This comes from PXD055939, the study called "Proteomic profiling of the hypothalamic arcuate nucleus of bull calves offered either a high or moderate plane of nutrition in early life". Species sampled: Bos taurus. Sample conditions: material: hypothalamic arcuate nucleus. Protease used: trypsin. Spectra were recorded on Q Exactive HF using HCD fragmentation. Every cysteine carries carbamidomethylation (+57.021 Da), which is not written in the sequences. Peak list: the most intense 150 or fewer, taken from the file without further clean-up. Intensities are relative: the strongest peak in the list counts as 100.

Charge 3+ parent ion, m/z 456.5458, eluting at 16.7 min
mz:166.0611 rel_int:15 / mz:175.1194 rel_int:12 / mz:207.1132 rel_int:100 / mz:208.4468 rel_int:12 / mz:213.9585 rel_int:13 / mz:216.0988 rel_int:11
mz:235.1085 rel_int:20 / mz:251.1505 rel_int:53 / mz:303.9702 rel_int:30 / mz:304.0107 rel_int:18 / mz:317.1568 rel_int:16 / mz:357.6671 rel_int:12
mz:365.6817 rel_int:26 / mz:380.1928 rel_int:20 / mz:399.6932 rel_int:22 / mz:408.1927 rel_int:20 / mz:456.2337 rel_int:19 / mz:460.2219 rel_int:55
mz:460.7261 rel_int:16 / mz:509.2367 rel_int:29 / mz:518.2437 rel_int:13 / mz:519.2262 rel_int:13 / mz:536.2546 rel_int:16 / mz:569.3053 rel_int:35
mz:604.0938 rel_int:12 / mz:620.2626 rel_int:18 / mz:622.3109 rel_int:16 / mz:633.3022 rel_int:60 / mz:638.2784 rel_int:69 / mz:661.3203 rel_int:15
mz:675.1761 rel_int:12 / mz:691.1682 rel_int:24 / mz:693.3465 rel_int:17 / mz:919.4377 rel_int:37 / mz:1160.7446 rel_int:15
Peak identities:
- 408.1927: y3 +NM[+15.9949]K
- 536.2546: y4 +Q
- 633.3022: y5 +P
- 317.1568: y5++
- 365.6817: y6++ +P
- 251.1505: b2 +LH
- 380.1928: b3 +E
- 509.2367: b4 +E
- 638.2784: b5 +E
- 518.2437: y4-H2O
- 519.2262: y4-NH3
- 569.3053: y5-CH4SO
- 620.2626: b5-H2O
Candidate sequences:
1) LHEEEPPQNM[+15.9949]K 99%
Theoretical neutral mass: 1366.6187 Da
Bonds covered: 7 of 10
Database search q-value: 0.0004
Source protein: Eukaryotic translation initiation factor 2A (EIF2A, A0AAA9SB04)
Location: 461-471
Observed mass: 1366.616 Da